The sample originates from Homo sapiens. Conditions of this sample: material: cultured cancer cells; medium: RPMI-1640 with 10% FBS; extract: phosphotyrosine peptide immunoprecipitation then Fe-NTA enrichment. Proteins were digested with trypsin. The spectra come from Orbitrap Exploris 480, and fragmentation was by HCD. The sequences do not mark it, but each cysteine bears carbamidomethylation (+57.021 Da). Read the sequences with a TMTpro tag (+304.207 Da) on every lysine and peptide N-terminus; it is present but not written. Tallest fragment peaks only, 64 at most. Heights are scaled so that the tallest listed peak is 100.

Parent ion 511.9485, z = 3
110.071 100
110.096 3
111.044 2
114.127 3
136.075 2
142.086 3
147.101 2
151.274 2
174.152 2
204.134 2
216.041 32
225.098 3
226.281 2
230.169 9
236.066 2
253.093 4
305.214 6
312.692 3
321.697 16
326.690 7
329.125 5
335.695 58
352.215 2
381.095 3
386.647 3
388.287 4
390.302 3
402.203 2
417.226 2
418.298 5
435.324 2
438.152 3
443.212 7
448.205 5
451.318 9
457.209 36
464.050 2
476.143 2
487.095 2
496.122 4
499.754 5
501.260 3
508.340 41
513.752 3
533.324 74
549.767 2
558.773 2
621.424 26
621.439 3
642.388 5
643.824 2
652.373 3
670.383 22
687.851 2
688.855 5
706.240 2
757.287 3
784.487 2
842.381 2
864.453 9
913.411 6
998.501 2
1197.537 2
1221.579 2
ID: IDHY[Phospho]LGK [99%]
Modified residues: phosphorylation on Y4; Monoisotopic mass: 1532.8249 Da; Error: -0.8 ppm; Matched intensity: 80%; Cleavages seen: 6 of 6; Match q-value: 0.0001; From protein: Glucose-6-phosphate 1-dehydrogenase (G6PD, P11413); Species: Homo sapiens; Observed mass: 1532.824 Da; Order not shown by the fragments: none
Fragment annotation: 110.071 imm. H, 533.324 b2, 335.695 b3^2+, 508.340 y2, 457.209 b4^2+, 216.041 imm. Y(ph), 621.424 y3, 670.383 b3, 864.453 y4, 451.318 y1, 326.690 b3-H2O^2+, 305.214 whole tag, 913.411 b4, 418.298 b1, 448.205 b4-H2O^2+, 642.388 a3, 253.093 internal-DH, 496.122 internal-DHY[Phospho], 381.095 internal-HY[Phospho], 513.752 b5^2+, 501.260 y5^2+, 652.373 b3-H2O, 390.302 a1, 225.098 internal-DH-CO, 136.075 imm. Y, 558.773 y6^2+, 549.767 y6-H2O^2+